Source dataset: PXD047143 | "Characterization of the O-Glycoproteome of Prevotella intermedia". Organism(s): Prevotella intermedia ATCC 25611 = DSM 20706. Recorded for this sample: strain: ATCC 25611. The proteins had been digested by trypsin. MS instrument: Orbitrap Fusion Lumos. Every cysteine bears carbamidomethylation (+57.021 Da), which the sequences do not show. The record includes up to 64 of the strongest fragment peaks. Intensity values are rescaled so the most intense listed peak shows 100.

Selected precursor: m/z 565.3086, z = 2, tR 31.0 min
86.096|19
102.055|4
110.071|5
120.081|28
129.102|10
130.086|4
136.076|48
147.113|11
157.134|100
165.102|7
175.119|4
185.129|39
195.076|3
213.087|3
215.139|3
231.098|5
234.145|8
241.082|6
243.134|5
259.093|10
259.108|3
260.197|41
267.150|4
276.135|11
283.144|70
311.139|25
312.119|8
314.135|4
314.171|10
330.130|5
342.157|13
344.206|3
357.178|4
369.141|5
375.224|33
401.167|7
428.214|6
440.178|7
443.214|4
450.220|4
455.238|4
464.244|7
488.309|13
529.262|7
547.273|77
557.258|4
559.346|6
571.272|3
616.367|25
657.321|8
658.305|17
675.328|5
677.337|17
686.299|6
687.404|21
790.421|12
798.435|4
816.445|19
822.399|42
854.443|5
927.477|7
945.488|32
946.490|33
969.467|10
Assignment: AIEEAGAIDLK
Probability: 0.99
Theoretical neutral mass: 1128.6027 Da | Precursor mass error: -0.0 ppm | Backbone bonds with an ion: 9 of 10 | Neutral mass: 1128.603 Da
Labelled peaks: 86.096 is imm. L/I, 102.055 is imm. E, 129.102 is y1-H2O, 130.086 is y1-NH3, 147.113 is y1, 157.134 is a2, 185.129 is b2, 215.139 is int. IE-CO, 231.098 is int. EE-CO, 241.082 is int. EE-H2O, 243.134 is int. IE, 259.093 is int. EE, 260.197 is y2, 312.119 is int. EEA-H2O, 314.171 is b3, 330.130 is int. EEA, 344.206 is y7++, 357.178 is int. GAID, 375.224 is y3, 443.214 is b4, 464.244 is y9-H2O++, 488.309 is y4, 559.346 is y5, 571.272 is b6, 616.367 is y6, 687.404 is y7, 798.435 is y8-H2O, 816.445 is y8, 927.477 is y9-H2O, 945.488 is y9, 946.490 is y9 M+1